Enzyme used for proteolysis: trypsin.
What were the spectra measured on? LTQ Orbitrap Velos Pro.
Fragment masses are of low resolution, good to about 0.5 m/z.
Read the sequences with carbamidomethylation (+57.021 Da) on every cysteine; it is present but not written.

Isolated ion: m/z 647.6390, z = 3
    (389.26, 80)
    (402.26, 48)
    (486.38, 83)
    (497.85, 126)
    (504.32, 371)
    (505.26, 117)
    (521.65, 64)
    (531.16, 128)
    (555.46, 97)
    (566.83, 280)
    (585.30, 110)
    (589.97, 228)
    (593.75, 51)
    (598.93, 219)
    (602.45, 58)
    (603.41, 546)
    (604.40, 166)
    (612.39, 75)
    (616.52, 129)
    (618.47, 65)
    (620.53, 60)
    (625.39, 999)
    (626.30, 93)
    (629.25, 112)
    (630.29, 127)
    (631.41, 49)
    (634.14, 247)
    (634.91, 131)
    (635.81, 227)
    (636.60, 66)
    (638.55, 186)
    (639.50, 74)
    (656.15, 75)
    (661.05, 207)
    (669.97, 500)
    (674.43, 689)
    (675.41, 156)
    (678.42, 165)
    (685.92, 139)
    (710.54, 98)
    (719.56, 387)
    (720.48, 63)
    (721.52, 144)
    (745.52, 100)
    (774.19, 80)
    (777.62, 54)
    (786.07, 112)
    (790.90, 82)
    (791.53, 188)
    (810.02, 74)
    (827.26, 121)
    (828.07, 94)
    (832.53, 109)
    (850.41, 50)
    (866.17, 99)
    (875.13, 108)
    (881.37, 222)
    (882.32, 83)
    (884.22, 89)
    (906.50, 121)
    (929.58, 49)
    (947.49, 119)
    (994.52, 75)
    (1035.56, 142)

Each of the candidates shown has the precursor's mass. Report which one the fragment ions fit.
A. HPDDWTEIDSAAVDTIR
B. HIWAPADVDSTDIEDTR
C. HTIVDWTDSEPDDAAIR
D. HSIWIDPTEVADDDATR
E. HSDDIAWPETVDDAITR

A
Compare the matched b and y ions: 18 for A, 2 for B, 4 for C, 3 for D and 4 for E.

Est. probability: 99%
Ions assigned: 389.26 -> y3, 486.38 -> y4-H2O, 497.85 -> b8²⁺, 504.32 -> y4, 505.26 -> y4 isotope, 531.16 -> y10²⁺, 555.46 -> b9²⁺, 598.93 -> b10²⁺, 603.41 -> y5, 604.40 -> y5 isotope, 625.39 -> b11-H2O²⁺, 661.05 -> b12-H2O²⁺, 669.97 -> b12²⁺, 674.43 -> y6, 675.41 -> y6 isotope, 710.54 -> b13-H2O²⁺, 719.56 -> b13²⁺, 745.52 -> y7, 827.26 -> b15²⁺, 832.53 -> y8, 875.13 -> b16-H2O²⁺, 881.37 -> b7, 882.32 -> b7 isotope, 884.22 -> b16²⁺, 929.58 -> y9-H2O, 947.49 -> y9, 994.52 -> b8